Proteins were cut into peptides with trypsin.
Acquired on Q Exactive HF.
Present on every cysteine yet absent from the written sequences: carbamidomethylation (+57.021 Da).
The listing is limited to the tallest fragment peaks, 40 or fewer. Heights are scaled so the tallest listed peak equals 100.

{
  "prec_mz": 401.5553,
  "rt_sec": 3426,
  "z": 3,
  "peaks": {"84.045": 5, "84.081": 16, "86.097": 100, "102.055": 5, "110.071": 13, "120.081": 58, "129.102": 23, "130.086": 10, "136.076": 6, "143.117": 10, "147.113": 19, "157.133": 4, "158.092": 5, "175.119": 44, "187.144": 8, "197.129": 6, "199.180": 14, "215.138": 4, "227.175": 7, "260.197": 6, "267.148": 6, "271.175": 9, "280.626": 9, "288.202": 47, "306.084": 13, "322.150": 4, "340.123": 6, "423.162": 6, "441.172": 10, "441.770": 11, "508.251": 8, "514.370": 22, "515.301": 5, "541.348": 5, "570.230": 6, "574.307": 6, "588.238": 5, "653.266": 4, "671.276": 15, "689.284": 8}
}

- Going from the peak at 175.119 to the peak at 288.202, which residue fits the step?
  It works out to 113.083, which fits leucine or isoleucine (L/I) (residue mass 113.084).

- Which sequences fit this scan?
  SDHTFTLILR
Probability: 99%
Alternative assignments: nothing close

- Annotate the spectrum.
  86.097,L/I immonium
120.081,F immonium
288.202,y2+
175.119,y1+
514.370,y4+
671.276,b6-H2O+
199.180,int(LI-CO)
110.071,H immonium
441.172,b4+
271.175,y2-NH3+
689.284,b6+
187.144,int(TL-CO)
227.175,int(LI)
570.230,b5-H2O+
423.162,b4-H2O+
340.123,b3+
197.129,int(TL-H2O)
588.238,b5+
158.092,y1-NH3+
215.138,int(TL)

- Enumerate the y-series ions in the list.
  y1, y2 and y4.

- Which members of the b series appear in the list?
  b3, b4, b5 and b6.

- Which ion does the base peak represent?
  The ion observed at m/z 86.097 is L/I immonium. It represents the immonium ion of leucine or isoleucine.

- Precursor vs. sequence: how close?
  The m/z calculates to 401.5558, so the error is -1.2 ppm.